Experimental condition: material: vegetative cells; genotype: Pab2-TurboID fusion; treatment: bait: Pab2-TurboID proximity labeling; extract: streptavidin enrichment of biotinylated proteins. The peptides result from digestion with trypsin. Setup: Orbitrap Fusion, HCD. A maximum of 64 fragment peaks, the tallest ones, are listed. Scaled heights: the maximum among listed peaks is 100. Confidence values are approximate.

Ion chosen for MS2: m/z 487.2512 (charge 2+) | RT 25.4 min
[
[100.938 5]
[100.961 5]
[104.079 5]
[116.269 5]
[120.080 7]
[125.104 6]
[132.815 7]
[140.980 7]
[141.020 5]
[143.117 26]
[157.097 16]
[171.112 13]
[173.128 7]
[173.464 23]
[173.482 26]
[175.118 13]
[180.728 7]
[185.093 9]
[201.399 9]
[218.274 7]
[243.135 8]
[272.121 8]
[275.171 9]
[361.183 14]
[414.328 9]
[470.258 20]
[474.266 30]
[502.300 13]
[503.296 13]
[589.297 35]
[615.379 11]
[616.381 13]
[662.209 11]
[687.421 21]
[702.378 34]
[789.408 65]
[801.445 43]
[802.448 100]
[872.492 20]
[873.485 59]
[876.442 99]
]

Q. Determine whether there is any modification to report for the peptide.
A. No, none.

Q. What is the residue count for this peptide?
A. Length: 9 residues.

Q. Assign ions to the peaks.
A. 876.44 y8, 789.41 y7, 589.30 y5, 702.38 y6, 474.27 y4, 157.10 a2, 361.18 y3, 175.12 y1, 185.09 b2, 272.12 b3

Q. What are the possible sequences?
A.
* PSSLDLADR: confident, 99%

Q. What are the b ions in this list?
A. b2 and b3.

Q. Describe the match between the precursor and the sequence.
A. We calculate m/z 487.2511, so the error is +0.2 ppm.

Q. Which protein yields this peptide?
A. Tryptophan synthase (trp2, B6K8C9), residues 356 to 364.